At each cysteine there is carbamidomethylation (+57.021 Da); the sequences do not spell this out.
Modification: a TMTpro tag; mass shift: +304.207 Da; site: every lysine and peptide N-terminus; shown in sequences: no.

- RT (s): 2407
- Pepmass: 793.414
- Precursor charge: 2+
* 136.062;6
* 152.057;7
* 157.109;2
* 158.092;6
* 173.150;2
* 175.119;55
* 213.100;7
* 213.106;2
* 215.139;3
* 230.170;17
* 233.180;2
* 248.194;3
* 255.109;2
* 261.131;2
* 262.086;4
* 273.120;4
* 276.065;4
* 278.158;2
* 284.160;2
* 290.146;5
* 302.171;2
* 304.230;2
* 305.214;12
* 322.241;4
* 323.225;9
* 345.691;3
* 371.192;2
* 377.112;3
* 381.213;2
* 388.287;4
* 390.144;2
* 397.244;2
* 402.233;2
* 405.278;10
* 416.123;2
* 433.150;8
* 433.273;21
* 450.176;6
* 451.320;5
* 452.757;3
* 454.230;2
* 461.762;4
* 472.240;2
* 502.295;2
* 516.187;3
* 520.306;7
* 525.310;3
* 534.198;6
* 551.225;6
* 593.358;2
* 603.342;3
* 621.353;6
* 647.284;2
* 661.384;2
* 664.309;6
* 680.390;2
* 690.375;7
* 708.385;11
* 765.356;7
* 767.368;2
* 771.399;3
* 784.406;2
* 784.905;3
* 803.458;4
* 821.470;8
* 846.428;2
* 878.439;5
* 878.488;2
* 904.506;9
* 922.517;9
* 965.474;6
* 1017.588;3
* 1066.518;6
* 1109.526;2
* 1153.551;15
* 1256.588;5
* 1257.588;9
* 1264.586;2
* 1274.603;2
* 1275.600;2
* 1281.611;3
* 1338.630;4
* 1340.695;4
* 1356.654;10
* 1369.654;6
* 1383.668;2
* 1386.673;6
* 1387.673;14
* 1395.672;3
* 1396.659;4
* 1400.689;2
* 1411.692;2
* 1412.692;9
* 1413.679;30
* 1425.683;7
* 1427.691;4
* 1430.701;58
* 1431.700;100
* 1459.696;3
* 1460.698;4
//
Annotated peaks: 157.109 (y1-H2O) | 158.092 (y1-NH3) | 175.119 (y1) | 273.120 (y2-NH3) | 284.160 (int(TSL-H2O)) | 290.146 (y2) | 302.171 (int(TSL)) | 305.214 (whole tag) | 377.112 (int(TCD)) | 405.278 (a1) | 433.150 (y3-NH3) | 433.273 (b1) | 450.176 (y3) | 502.295 (b2-H2O) | 520.306 (b2) | 534.198 (y4-NH3) | 551.225 (y4) | 593.358 (a3) | 603.342 (b3-H2O) | 621.353 (b3) | 647.284 (y5-NH3) | 664.309 (y5) | 680.390 (a4) | 690.375 (b4-H2O) | 708.385 (b4) | 765.356 (y6) | 784.406 (parent-H2O++) | 784.905 (parent-NH3++) | 803.458 (b5-H2O) | 821.470 (b5) | 878.439 (y7) | 904.506 (b6-H2O) | 922.517 (b6) | 965.474 (y8) | 1017.588 (b7-H2O) | 1066.518 (y9) | 1153.551 (y10)
Proposed sequence: QSTSLTLTCDR [0.99]
Modified residues: only the fixed ones | Share of listed intensity explained: 39% | Protein match: Neutrophilic granule protein (Ngp, O08692) | Position in protein: 107-117

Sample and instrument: Organism of origin: Mus musculus. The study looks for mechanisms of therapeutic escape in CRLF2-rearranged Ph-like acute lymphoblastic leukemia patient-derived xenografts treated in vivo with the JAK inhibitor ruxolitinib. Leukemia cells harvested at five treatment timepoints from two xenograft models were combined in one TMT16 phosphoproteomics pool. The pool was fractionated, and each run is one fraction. The sample: run type: fraction series; material: leukemia cells from xenograft; health: CRLF2-rearranged Ph-like B-cell acute lymphoblastic leukemia; treatment: ruxolitinib in vivo; extract: TiO2 phosphopeptide enrichment; mixed channels: ruxolitinib 0, 3, 7, 28, 56 days in two xenograft models; fraction: 16. Enzyme used for proteolysis: trypsin. Run on Q Exactive HF, fragmented with HCD.